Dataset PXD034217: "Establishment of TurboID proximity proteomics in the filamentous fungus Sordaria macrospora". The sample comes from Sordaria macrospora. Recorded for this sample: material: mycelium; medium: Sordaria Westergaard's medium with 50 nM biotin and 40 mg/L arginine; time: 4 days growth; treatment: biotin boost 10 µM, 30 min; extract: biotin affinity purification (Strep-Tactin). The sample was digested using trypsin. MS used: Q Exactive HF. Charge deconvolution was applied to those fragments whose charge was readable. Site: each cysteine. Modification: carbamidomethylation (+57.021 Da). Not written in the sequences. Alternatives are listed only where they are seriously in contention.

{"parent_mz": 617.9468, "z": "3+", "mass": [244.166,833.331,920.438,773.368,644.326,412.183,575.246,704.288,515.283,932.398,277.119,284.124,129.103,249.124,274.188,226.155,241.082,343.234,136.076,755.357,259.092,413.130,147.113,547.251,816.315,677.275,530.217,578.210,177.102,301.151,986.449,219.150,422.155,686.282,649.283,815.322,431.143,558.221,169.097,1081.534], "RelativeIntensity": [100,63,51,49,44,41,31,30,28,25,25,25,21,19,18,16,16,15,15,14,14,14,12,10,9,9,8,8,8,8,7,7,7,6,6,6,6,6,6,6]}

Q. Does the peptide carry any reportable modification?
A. No reportable modification.

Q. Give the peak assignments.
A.
129.103,y1-18
136.076,imm Y
147.113,y1
169.097,b2
226.155,y2-18
241.082,int. EE-18
244.166,y2
249.124,int. FE-28
259.092,int. EE
277.119,int. FE
284.124,b3
343.234,y3
412.183,b4
422.155,int. YEE
431.143,int. EEGD
515.283,y5
547.251,a5
558.221,b5-17
575.246,b5
644.326,y6
686.282,b6-18
704.288,b6
755.357,y7-18
773.368,y7
815.322,b7-18
833.331,b7
920.438,y8
932.398,b8

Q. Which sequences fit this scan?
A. PADQYEEVFEEGDVPK
Match confidence: almost certain

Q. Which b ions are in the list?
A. b2, b3, b4, b5, b6, b7 and b8.